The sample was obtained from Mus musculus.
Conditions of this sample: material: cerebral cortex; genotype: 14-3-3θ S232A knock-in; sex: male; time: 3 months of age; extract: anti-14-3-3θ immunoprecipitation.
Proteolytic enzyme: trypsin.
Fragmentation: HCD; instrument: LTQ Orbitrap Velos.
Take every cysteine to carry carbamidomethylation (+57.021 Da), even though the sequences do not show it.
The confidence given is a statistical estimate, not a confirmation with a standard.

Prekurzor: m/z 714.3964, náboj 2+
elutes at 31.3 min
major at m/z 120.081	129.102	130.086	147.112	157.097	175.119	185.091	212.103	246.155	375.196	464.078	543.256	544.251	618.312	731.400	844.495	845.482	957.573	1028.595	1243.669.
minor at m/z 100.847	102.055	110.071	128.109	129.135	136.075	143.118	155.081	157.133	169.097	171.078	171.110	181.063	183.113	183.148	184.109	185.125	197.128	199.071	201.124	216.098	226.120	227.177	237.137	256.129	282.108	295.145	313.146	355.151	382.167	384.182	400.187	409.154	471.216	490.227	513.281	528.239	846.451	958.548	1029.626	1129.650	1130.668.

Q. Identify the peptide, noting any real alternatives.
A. SPNTAILIKDEAR
Probability correct: 99%

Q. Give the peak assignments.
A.
- y7, 844.495
- y1, 175.119
- y8, 957.573
- y3, 375.196
- b2, 185.091
- y2, 246.155
- y6, 731.400
- a2, 157.097
- y9, 1028.595
- y5, 618.312
- y4, 490.227
- b3-NH3, 282.108
- b4-H2O, 382.167
- b5, 471.216
- b4, 400.187
- imm E, 102.055
- y10, 1129.650

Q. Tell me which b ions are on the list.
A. b2, b4 and b5.

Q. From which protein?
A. SRC kinase signaling inhibitor 1 (Srcin1, Q9QWI6), residues 293 to 305.